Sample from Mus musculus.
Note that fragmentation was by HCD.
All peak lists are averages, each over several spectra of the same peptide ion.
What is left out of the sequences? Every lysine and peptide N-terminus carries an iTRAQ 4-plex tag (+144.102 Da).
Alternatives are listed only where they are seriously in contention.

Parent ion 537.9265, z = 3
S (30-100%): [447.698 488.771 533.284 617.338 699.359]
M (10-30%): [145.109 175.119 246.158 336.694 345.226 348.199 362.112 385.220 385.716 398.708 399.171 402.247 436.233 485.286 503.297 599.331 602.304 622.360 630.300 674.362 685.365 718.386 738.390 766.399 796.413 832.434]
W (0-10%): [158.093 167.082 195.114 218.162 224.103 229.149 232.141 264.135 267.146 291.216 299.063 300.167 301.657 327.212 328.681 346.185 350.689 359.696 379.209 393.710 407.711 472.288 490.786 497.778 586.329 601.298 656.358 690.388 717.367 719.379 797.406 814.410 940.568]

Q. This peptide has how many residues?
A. Number of residues: 14.

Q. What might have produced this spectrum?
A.
#1 TVGTNTPPS[+79.9663]PGFGR: 0.99

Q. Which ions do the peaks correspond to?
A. 145.109 tag ion, 158.093 y1-17, 175.119 y1, 195.114 internal PP, 218.162 a1, 232.141 y2, 246.158 b1, 267.146 y5^2, 301.657 y6-98^2, 327.212 b2-18, 345.226 b2, 362.112 internal PPS[+79.9663], 379.209 y3, 398.708 y8-98^2, 399.171 y7^2, 402.247 b3, 436.233 y4, 447.698 y8^2, 485.286 b4-18, 503.297 b4, 533.284 y5, 599.331 b5-18, 602.304 y6-98, 617.338 b5, 690.388 a6, 699.359 y7-98, 718.386 b6, 719.379 b6 13C, 796.413 y8-98, 797.406 y8-98 13C

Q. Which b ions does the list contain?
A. b1, b2, b3, b4, b5 and b6.